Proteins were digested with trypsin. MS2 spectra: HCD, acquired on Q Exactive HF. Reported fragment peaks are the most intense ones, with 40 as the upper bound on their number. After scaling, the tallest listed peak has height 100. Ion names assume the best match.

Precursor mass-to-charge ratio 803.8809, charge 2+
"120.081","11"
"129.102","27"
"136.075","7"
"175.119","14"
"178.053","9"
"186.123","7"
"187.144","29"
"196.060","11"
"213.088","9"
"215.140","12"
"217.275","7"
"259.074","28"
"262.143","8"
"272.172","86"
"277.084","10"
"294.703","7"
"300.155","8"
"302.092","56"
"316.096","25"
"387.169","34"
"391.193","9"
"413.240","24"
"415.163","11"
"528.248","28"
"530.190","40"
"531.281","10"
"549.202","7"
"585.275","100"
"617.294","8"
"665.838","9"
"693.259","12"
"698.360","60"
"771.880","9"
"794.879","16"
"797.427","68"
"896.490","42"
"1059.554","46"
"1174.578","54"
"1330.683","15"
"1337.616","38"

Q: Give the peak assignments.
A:
ion	m/z
y1	175.119
y3	391.193
y4	528.248
y5	585.275
y6	698.360
y7	797.427
y8	896.490
y9	1059.554
y10	1174.578
y12	1330.683
y12^2+	665.838
b2	277.084
b2-CH4SO	213.088
b2-H2O	259.074
b3-H2O	316.096
b4-H2O	415.163
b5-H2O	530.190
b6-H2O	693.259
parent-CH4SO^2+	771.880
parent-H2O^2+	794.879
immonium Y	136.075

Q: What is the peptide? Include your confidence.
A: EM[+15.9949]GVDYVVIGHSER - very high, 99%

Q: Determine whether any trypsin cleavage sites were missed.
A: None were missed.

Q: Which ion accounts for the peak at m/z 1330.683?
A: m/z 1330.683 is labelled y12, which refers to the last 12 residues (GVDYVVIGHSER), charge 1+.

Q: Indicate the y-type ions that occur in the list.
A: y1, y3, y4, y5, y6, y7, y8, y9, y10 and y12.

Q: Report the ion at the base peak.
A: The m/z 585.275 peak is y5, meaning the last 5 residues (GHSER), charge 1+.